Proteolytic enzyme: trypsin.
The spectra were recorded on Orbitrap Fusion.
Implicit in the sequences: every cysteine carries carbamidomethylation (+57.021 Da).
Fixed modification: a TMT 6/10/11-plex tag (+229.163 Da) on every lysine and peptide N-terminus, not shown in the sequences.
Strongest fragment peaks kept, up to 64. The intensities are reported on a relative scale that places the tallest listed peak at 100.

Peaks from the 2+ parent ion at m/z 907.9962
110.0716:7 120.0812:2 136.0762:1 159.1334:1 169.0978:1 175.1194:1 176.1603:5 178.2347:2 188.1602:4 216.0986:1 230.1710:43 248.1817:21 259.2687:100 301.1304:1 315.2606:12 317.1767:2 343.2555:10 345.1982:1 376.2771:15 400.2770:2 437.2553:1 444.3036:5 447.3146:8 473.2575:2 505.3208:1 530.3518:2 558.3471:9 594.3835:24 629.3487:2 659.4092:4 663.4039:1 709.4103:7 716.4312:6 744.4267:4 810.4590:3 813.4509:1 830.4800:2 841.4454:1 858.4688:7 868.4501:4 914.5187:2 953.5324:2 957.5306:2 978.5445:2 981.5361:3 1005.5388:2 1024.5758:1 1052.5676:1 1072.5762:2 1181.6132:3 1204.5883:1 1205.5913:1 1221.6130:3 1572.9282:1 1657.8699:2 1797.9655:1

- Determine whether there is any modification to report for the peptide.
  Yes. Present: deamidation on N8.

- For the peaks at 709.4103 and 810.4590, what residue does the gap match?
  The interval measures 101.0487 and matches threonine (T), residue mass 101.0477.

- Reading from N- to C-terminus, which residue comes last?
  K (lysine).

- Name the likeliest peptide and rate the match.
  ITNWNFTN(deam)FAK (99%)

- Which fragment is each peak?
  120.0812 Imm-F
230.1710 whole tag
315.2606 a1
343.2555 b1
376.2771 y1
444.3036 b2
447.3146 y2
530.3518 a3
558.3471 b3
594.3835 y3
709.4103 y4
716.4312 a4
744.4267 b4
810.4590 y5
830.4800 a5
841.4454 b5-NH3
858.4688 b5
957.5306 y6
1005.5388 b6
1204.5883 b8-NH3
1205.5913 b8-NH3 isotope
1221.6130 b8

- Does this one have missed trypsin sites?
  None present.

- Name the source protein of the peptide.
  Iron-sulfur cluster assembly protein SufD (sufD, O32165), residues 51 to 61.

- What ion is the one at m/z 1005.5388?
  The peak at m/z 1005.5388 is the ion b6, which here means the first 6 residues (ITNWNF), charge 1+.